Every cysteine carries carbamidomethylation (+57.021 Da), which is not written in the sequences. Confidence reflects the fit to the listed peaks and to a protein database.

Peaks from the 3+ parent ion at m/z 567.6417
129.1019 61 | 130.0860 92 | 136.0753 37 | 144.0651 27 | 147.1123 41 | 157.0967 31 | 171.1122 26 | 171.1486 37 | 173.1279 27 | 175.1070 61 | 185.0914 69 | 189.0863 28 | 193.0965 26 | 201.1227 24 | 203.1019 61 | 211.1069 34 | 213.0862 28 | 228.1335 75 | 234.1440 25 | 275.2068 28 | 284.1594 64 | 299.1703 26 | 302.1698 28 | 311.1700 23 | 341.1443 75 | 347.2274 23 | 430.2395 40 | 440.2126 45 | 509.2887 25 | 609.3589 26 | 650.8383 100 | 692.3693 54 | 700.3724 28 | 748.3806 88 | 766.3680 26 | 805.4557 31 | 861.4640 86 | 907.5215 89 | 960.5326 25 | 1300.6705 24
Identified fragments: [(147.1123, "y1"), (275.2068, "y2"), (748.3806, "y7"), (861.4640, "y8"), (960.5326, "y9"), (1300.6705, "y12"), (650.8383, "y12++"), (700.3724, "y13++"), (203.1019, "b2"), (302.1698, "b3"), (129.1019, "y1-H2O"), (130.0860, "y1-NH3"), (185.0914, "b2-H2O"), (284.1594, "b3-H2O"), (175.1070, "a2"), (171.1122, "int(LG)"), (173.1279, "int(TV-CO)"), (201.1227, "int(TV)"), (213.0862, "int(PD)"), (341.1443, "int(PDQ)"), (440.2126, "int(VPDQ)")]
Best hit: TTVVPDQVLGTDAEKK (firm)
Elemental formula: C73H125N19O27 | Theoretical neutral mass: 1699.8992 Da | Mass error: +2.4 ppm | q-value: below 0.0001 | Source protein: Crystallin beta-gamma domain containing 1a (crybg1a, A0A671W128) | Taxon: Sparus aurata | Neutral mass: 1699.903 Da
Apparently also in the isolation window: VQAQVYVLSK/2 at m/z 567.83, with b2 228.1335, y2 234.1440, b3 299.1703, y3 347.2274, y5 609.3589, y8 907.5215

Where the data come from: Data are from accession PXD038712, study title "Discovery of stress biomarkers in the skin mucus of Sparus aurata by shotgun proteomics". The biological source of the sample is Sparus aurata. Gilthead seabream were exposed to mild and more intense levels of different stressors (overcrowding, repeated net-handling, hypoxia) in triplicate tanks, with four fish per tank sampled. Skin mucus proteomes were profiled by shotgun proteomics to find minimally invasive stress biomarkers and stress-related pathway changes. Sample details: material: skin mucus; treatment: hypoxia. Proteins were proteolysed with trypsin. The instrument was Q Exactive.